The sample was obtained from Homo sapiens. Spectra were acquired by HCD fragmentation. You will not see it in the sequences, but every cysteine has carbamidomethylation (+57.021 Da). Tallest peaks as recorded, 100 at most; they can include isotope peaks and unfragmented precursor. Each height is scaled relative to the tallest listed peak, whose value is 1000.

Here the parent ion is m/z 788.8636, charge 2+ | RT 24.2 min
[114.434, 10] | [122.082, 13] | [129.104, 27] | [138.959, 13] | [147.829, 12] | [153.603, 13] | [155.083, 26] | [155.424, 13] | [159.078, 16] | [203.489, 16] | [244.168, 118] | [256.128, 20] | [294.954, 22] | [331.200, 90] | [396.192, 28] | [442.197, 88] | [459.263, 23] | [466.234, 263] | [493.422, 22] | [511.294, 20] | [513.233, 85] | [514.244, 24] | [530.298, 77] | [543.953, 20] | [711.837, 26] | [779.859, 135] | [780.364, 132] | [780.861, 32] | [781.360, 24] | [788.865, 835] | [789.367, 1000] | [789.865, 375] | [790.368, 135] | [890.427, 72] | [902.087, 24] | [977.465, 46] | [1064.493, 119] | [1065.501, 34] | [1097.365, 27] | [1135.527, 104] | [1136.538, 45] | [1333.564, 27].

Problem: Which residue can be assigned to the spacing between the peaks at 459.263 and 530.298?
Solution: The interval measures 71.035 and matches alanine (A), residue mass 71.037.

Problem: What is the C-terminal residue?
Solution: The residue is lysine (K).

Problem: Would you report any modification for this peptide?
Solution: None.

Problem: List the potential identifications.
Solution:
* PGTGEASSGSTDAQSPK (prob. 0.99)

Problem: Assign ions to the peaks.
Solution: 129.104 (y1-H2O), 155.083 (b2), 159.078 (internal GT), 244.168 (y2), 256.128 (b3), 331.200 (y3), 442.197 (b5), 459.263 (y4), 513.233 (b6), 530.298 (y5), 711.837 (y15 2+), 779.859 (parent-H2O 2+), 780.364 (parent-H2O 2+ isotope), 780.861 (parent-H2O 2+ 2nd isotope), 781.360 (parent-H2O 2+ 3rd isotope), 788.865 (parent 2+), 789.367 (parent 2+ isotope), 789.865 (parent 2+ 2nd isotope), 790.368 (parent 2+ 3rd isotope), 890.427 (y9), 977.465 (y10), 1064.493 (y11), 1065.501 (y11 isotope), 1135.527 (y12), 1136.538 (y12 isotope), 1333.564 (b15)

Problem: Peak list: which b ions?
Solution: b2, b3, b5, b6 and b15.

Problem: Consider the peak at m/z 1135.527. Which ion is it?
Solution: The peak at m/z 1135.527 is the ion y12, which here means the last 12 residues (ASSGSTDAQSPK), charge 1+.

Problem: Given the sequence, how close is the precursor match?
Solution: Using the theoretical m/z of 788.8579, one obtains an error of +7.2 ppm.